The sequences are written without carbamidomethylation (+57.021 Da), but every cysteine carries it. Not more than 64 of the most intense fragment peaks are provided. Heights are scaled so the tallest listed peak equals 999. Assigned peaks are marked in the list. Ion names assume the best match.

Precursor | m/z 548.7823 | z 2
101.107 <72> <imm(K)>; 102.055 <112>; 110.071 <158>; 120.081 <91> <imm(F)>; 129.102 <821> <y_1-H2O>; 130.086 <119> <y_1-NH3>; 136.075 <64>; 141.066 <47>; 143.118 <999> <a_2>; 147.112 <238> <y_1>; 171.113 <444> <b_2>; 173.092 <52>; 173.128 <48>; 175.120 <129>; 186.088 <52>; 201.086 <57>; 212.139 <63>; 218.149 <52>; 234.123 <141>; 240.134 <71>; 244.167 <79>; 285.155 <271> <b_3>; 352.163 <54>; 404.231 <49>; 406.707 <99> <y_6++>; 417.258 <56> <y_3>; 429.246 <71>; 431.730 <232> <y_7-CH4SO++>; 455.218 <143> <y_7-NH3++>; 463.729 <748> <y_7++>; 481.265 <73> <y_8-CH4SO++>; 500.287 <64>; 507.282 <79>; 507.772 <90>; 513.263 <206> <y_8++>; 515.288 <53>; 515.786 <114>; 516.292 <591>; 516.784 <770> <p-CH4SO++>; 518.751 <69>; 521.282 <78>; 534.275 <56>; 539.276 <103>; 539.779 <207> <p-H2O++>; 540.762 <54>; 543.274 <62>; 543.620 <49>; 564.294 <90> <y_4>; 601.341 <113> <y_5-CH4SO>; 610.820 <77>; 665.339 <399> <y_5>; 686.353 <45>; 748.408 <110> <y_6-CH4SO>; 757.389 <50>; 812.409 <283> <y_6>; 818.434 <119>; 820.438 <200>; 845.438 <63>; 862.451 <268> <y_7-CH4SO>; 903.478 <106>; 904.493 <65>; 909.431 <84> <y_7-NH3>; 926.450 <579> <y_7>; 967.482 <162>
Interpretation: AVNFTM(+15.99)NRK (secure, 99%)
Molecular formula: C46H77N15O14S
Calculated mass: 1095.5495 Da

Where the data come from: Digestion of the proteins employed trypsin. Instrument and fragmentation method: Orbitrap Exploris 480, HCD.